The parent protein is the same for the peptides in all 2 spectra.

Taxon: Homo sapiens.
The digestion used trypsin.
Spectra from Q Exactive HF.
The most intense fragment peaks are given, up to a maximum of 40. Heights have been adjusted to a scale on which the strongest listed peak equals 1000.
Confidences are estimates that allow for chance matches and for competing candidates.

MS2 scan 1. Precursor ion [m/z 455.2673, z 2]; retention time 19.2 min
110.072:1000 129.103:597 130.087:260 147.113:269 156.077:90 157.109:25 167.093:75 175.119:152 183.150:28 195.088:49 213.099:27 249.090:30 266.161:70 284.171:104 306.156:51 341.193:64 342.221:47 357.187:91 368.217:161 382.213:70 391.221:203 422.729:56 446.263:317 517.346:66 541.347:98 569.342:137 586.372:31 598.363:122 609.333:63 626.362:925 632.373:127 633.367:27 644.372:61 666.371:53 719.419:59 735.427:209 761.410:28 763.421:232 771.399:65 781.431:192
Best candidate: RAEVLGHK
Confidence: 0.90
Explained peaks: immonium H at 110.072, y1-H2O at 129.103, y1-NH3 at 130.087, y1 at 147.113, GH-CO internal at 167.093, GH internal at 195.088, y2-H2O at 266.161, y2 at 284.171, y3 at 341.193, b3 at 357.187, b7++ at 382.213, prec-H2O++ at 446.263, a5 at 541.347, b5 at 569.342, a6 at 598.363, b6-NH3 at 609.333, b6 at 626.362, a7 at 735.427, b7 at 763.421

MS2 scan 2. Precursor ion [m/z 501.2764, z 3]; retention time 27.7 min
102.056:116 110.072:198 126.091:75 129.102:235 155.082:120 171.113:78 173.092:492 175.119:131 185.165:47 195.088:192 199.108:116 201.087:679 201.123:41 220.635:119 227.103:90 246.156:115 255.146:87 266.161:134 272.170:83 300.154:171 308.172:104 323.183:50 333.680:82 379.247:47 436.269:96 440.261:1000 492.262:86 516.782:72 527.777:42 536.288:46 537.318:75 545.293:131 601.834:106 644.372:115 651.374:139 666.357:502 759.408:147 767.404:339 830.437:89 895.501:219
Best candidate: AEVLGHKTPEPAPR
Confidence: 0.99
Explained peaks: immonium E at 102.056, immonium H at 110.072, LG internal at 171.113, a2 at 173.092, y1 at 175.119, GH internal at 195.088, TP internal at 199.108, b2 at 201.087, y4++ at 220.635, PE internal at 227.103, y2-NH3 at 255.146, HK internal at 266.161, y2 at 272.170, b3 at 300.154, LGH internal at 308.172, GHK internal at 323.183, y6++ at 333.680, LGHK internal at 436.269, y4 at 440.261, y9++ at 516.782, y10-H2O++ at 536.288, y10++ at 545.293, y11++ at 601.834, y12++ at 651.374, y6 at 666.357, y7 at 767.404, y8 at 895.501

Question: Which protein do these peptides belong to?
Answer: Septin-9 (SEPTIN9, Q9UHD8).

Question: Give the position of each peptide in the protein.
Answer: RAEVLGHK (134-141), AEVLGHKTPEPAPR (135-148).

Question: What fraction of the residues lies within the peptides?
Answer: 15 of its 586 residues (3%).